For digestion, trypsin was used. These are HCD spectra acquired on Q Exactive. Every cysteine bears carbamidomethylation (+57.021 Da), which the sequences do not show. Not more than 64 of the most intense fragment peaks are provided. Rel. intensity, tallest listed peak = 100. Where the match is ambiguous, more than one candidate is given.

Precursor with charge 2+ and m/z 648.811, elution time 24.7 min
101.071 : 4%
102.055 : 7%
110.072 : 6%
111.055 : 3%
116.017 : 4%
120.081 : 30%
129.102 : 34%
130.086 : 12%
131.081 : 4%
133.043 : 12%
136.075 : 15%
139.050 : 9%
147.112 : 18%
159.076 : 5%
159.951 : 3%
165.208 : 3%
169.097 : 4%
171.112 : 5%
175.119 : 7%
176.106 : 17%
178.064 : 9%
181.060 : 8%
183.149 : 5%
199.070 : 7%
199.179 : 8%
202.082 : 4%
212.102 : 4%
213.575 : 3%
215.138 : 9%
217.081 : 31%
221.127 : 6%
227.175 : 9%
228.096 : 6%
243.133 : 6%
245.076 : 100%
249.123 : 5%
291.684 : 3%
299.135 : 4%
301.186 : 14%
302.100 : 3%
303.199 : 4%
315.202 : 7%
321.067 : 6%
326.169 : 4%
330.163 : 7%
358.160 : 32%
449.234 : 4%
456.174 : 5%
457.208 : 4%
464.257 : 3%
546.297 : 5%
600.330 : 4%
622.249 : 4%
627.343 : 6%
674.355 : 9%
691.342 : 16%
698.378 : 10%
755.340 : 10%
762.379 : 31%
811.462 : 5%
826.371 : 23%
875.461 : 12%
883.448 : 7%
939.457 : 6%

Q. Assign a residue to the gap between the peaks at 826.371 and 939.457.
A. The gap is 113.086, which matches leucine or isoleucine (L/I), residue mass 113.084.

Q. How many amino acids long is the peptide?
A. Its length is 12 residues.

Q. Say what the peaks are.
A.
147.112,y1
303.199,y3
755.340,y7
826.371,y8
939.457,y9
245.076,b2
358.160,b3
129.102,y1-H2O
130.086,y1-NH3
691.342,y7-CH4SO
762.379,y8-CH4SO
875.461,y9-CH4SO
217.081,a2
330.163,a3
102.055,Imm-E

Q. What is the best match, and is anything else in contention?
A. DELLASM[Oxidation]M[Oxidation]AGVK
Est. probability: 0.99

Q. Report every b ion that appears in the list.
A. b2 and b3.